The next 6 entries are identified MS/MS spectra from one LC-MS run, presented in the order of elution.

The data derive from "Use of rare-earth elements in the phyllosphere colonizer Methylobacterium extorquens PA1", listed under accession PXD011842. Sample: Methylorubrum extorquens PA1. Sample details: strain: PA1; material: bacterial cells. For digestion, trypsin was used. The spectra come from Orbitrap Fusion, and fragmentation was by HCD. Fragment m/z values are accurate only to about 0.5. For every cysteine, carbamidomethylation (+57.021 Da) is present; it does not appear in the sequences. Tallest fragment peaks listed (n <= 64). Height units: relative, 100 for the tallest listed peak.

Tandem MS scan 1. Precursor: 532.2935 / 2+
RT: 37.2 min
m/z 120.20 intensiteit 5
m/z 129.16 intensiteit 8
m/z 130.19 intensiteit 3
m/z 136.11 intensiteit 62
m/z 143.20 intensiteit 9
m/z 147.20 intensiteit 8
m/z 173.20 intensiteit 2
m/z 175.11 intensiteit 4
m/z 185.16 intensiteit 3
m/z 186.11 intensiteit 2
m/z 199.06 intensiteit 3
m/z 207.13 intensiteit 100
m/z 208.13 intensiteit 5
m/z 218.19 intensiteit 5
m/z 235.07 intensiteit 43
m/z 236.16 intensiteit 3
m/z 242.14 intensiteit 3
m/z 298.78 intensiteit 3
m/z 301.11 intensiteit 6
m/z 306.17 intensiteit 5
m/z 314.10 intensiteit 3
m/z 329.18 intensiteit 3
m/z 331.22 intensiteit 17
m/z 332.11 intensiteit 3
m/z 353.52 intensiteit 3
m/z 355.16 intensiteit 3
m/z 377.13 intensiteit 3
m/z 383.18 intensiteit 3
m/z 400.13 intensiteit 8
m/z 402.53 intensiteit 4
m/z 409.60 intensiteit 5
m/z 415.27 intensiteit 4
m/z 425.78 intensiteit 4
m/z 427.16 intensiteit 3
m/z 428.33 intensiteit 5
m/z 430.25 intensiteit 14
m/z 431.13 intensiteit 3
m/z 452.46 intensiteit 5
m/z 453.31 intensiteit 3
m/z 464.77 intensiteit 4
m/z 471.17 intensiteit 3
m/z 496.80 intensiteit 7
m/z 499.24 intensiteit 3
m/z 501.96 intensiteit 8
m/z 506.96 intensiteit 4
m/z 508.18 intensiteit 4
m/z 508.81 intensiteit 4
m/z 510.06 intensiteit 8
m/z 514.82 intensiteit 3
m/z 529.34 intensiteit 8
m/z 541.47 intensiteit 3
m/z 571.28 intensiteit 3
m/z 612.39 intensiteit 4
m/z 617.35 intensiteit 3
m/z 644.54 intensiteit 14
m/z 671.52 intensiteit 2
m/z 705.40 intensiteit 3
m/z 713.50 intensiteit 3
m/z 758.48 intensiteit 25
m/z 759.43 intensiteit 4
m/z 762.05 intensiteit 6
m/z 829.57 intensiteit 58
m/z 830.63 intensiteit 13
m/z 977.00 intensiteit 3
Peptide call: AYANDVVLAK, probability 99%
Elemental formula: C48H78N12O15
Monoisotopic mass: 1062.5710 Da
Protein match: Fructose-1,6-bisphosphate aldolase (fba, A0A1S1NYK5)
Species: Methylorubrum extorquens
Matched peaks: 147.20 (y(1)+), 218.19 (y(2)+), 331.22 (y(3)+), 430.25 (y(4)+), 529.34 (y(5)+), 644.54 (y(6)+), 758.48 (y(7)+), 829.57 (y(8)+), 235.07 (b(2)+), 306.17 (b(3)+), 129.16 (y(1)-H2O+), 617.35 (b(6)-NH3+), 207.13 (a(2)+), 136.11 (imm Y), 431.13 (y(4)+ M+1), 759.43 (y(7)+ M+1), 830.63 (y(8)+ M+1)

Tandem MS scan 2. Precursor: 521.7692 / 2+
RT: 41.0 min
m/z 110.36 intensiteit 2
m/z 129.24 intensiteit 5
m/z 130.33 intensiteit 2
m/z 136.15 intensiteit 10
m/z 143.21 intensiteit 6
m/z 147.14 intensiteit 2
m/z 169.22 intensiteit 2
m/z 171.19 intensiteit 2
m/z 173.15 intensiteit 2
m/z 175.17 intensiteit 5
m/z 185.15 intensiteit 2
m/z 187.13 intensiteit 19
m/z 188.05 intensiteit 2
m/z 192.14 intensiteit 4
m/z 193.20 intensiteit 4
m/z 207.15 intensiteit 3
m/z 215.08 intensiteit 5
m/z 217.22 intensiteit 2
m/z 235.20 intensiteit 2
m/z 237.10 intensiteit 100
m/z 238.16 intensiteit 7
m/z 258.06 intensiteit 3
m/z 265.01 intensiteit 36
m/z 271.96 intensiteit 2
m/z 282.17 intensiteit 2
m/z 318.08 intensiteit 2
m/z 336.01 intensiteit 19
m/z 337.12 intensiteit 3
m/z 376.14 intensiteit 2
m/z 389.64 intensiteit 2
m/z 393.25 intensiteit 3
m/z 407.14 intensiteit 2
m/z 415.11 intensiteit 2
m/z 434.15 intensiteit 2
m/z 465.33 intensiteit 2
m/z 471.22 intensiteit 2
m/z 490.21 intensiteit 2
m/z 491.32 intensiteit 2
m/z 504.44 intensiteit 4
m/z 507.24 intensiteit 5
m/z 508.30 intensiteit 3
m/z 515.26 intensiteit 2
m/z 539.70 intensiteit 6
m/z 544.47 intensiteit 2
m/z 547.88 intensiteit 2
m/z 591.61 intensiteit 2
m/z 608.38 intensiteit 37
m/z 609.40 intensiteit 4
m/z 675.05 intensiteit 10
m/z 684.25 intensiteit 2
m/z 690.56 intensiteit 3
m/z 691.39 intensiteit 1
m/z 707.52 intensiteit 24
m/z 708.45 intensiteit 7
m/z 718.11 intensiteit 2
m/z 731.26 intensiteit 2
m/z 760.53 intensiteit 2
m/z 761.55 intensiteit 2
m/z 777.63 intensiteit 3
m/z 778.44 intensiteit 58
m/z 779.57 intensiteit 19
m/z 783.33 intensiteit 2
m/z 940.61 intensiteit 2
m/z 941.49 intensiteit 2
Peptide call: TYAVTNFAR, probability 99%
Elemental formula: C47H71N13O14
Monoisotopic mass: 1041.5243 Da
Protein match: Protein GrpE (grpE, A0A2N9AZI5)
Species: Methylorubrum extorquens
Matched peaks: 175.17 (y(1)+), 393.25 (y(3)+), 507.24 (y(4)+), 608.38 (y(5)+), 707.52 (y(6)+), 778.44 (y(7)+), 471.22 (y(8)++), 265.01 (b(2)+), 336.01 (b(3)+), 490.21 (y(4)-NH3+), 318.08 (b(3)-H2O+), 237.10 (a(2)+), 136.15 (imm Y), 609.40 (y(5)+ M+1), 708.45 (y(6)+ M+1), 779.57 (y(7)+ M+1)

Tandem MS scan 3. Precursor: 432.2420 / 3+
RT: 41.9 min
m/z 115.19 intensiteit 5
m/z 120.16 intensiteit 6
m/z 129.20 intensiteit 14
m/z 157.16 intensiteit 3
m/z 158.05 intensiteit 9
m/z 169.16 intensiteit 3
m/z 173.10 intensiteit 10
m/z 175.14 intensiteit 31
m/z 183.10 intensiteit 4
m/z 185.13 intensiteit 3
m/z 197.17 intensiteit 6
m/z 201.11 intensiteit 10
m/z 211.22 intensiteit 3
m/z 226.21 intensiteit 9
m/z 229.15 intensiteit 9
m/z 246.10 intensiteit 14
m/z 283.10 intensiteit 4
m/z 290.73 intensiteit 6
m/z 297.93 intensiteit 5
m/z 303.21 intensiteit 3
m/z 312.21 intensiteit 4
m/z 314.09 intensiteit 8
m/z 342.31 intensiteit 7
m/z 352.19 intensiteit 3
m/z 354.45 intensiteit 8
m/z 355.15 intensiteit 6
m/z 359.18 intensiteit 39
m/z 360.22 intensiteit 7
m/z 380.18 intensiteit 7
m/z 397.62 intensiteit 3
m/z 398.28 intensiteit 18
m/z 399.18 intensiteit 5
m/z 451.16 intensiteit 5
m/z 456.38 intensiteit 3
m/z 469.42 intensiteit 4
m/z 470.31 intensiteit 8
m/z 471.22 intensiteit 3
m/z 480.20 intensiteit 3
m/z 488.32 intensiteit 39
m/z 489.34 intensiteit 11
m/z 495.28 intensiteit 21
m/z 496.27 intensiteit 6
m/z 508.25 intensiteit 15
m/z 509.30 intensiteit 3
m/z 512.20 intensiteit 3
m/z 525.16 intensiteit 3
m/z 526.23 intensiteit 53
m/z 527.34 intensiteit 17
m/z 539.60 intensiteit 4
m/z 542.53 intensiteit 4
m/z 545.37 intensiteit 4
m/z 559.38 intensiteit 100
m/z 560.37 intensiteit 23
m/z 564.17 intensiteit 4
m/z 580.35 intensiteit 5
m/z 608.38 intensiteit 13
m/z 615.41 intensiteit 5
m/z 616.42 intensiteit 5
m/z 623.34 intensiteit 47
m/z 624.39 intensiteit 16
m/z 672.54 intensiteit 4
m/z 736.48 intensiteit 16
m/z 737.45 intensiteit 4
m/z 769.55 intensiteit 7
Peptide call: GAPKGDPLAELAR, probability 99%
Elemental formula: C56H95N17O18
Monoisotopic mass: 1293.7041 Da
Protein match: SPOR domain-containing protein (TK0001_2310, A0A2N9ANN9)
Species: Methylorubrum extorquens
Matched peaks: 175.14 (y(1)+), 246.10 (y(2)+), 359.18 (y(3)+), 488.32 (y(4)+), 559.38 (y(5)+), 672.54 (y(6)+), 769.55 (y(7)+), 129.20 (b(2)+), 226.21 (b(3)+), 354.45 (b(4)+), 526.23 (b(6)+), 623.34 (b(7)+), 312.21 (b(7)++), 736.48 (b(8)+), 157.16 (y(1)-H2O+), 158.05 (y(1)-NH3+), 229.15 (y(2)-NH3+), 470.31 (y(4)-H2O+), 508.25 (b(6)-H2O+), 360.22 (y(3)+ M+1), 471.22 (y(4)-H2O+ M+1), 489.34 (y(4)+ M+1), 527.34 (b(6)+ M+1), 560.37 (y(5)+ M+1), 624.39 (b(7)+ M+1), 737.45 (b(8)+ M+1)

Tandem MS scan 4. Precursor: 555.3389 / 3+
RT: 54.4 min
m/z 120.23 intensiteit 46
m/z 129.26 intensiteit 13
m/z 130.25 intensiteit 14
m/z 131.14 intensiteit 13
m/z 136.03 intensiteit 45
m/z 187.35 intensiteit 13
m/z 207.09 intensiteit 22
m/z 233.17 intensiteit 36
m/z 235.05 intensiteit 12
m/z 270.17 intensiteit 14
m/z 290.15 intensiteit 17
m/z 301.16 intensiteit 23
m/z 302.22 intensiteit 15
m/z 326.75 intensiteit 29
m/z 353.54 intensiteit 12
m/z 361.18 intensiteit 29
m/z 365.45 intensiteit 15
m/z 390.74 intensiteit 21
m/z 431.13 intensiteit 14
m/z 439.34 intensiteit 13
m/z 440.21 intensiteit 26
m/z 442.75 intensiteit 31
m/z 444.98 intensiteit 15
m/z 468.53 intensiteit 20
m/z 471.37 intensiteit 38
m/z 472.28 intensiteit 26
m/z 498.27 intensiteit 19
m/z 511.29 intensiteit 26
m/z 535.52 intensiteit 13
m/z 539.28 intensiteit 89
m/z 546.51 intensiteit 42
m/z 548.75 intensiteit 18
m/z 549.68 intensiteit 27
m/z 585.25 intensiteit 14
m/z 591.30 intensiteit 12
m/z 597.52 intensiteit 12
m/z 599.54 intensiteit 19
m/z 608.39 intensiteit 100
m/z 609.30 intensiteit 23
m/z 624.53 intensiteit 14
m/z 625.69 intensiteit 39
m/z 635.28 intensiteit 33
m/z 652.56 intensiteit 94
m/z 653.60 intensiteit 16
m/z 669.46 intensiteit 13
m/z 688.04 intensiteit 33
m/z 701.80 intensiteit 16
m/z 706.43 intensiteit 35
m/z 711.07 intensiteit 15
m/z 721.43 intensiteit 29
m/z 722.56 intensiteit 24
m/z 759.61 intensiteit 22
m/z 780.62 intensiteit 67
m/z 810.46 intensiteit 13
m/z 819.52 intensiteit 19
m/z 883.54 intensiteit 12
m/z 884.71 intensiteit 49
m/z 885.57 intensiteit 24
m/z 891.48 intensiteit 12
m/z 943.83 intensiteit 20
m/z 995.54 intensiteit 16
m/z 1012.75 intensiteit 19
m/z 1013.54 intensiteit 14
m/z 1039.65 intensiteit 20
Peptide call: RVVIALQYIHGIGPK, probability 99%
Elemental formula: C78H130N22O18
Monoisotopic mass: 1662.9933 Da
Protein match: Small ribosomal subunit protein uS13 (rpsM, A9W4R8)
Species: Methylorubrum extorquens
Matched peaks: 301.16 (y(3)+), 471.37 (y(5)+), 608.39 (y(6)+), 721.43 (y(7)+), 361.18 (y(7)++), 884.71 (y(8)+), 442.75 (y(8)++), 1012.75 (y(9)+), 270.17 (b(5)++), 652.56 (b(6)+), 326.75 (b(6)++), 780.62 (b(7)+), 390.74 (b(7)++), 597.52 (b(10)++), 625.69 (b(11)++), 711.07 (b(13)++), 759.61 (b(14)++), 624.53 (a(6)+), 549.68 (prec-H2O+++), 136.03 (imm Y), 609.30 (y(6)+ M+1), 653.60 (b(6)+ M+1), 885.57 (y(8)+ M+1)

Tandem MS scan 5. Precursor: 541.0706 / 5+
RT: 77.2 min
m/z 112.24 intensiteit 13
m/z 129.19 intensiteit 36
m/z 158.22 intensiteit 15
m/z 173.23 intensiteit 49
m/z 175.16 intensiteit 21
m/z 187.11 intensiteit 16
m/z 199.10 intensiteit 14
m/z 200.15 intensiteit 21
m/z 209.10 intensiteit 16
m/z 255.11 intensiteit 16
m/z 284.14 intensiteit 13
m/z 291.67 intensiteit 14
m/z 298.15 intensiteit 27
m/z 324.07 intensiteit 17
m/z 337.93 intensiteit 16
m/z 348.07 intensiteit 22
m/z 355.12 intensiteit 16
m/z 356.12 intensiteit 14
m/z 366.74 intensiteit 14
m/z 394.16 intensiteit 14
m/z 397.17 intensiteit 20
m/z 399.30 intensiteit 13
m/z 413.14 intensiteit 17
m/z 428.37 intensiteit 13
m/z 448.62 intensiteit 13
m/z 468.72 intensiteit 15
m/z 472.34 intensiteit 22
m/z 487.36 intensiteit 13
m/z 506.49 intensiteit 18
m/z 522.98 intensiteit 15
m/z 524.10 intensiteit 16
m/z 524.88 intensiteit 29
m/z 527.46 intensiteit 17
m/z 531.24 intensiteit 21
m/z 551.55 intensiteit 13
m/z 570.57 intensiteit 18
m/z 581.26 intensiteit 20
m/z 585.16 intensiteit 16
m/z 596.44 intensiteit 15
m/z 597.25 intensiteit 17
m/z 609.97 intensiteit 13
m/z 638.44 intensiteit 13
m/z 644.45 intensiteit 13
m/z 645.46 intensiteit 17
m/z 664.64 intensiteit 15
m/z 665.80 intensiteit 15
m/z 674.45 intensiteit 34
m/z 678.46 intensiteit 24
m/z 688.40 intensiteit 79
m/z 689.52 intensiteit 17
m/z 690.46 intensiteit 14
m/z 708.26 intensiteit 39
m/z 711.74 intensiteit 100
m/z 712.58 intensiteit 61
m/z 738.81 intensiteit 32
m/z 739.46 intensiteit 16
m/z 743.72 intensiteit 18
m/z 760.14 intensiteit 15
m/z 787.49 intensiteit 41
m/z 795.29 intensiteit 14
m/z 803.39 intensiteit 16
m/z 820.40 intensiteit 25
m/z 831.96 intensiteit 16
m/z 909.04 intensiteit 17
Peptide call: LGKEMDLFHFQEEGPGVVFWHAK, probability 90%
Elemental formula: C127H181N31O33S
Monoisotopic mass: 2700.3159 Da
Protein match: Threonine--tRNA ligase (thrS, A0A2N9AS65)
Species: Methylorubrum extorquens
Matched peaks: 355.12 (y(3)+), 688.40 (y(5)+), 678.46 (y(12)++), 428.37 (b(4)+), 674.45 (b(6)+), 337.93 (b(6)++), 609.97 (b(10)++), 738.81 (b(12)++), 129.19 (y(1)-H2O+), 787.49 (y(6)+ or b(7)+), 689.52 (y(5)+ M+1)

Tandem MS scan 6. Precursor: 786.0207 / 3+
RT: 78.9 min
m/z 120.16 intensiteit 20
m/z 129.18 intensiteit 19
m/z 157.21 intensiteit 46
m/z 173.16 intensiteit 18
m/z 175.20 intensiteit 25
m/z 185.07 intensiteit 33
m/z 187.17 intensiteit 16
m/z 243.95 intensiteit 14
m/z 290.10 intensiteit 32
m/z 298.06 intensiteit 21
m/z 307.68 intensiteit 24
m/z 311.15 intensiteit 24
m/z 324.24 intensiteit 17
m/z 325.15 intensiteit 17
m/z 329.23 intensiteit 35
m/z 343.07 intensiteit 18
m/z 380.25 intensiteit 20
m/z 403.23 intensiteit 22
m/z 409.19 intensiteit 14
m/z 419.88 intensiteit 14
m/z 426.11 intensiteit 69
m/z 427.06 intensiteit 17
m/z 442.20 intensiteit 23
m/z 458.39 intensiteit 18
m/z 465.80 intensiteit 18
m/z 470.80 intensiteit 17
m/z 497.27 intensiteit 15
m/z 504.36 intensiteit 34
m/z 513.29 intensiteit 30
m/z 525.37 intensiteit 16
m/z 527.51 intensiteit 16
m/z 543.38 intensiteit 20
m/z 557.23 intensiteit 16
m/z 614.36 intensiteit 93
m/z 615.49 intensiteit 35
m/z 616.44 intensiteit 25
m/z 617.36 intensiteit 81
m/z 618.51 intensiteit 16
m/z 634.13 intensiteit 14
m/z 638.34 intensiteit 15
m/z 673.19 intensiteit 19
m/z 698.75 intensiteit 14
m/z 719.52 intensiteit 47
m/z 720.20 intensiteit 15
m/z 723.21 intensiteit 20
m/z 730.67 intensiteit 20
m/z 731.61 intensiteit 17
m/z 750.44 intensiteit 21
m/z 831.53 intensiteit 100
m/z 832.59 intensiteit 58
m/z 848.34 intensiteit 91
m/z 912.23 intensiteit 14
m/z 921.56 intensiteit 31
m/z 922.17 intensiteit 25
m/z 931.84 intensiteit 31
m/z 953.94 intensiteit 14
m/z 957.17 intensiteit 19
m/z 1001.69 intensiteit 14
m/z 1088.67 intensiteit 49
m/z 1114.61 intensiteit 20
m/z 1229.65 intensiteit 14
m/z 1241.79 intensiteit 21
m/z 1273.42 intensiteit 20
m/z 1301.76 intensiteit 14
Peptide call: EAQDAFPCHWEELEPGVWR, probability 99%
Elemental formula: C106H146N28O32S
Monoisotopic mass: 2355.0379 Da
Protein match: Metallo-beta-lactamase domain-containing protein (BK022_01280, A0A1S1PDW5)
Species: Methylorubrum extorquens
Matched peaks: 175.20 (y(1)+), 614.36 (y(5)+), 1114.61 (y(9)+), 719.52 (y(11)++), 848.34 (y(13)++), 921.56 (y(14)++), 957.17 (y(15)++), 329.23 (b(3)+), 157.21 (y(1)-H2O+), 311.15 (b(3)-H2O+), 497.27 (b(5)-H2O+), 173.16 (a(2)+), 120.16 (imm F), 615.49 (y(5)+ M+1)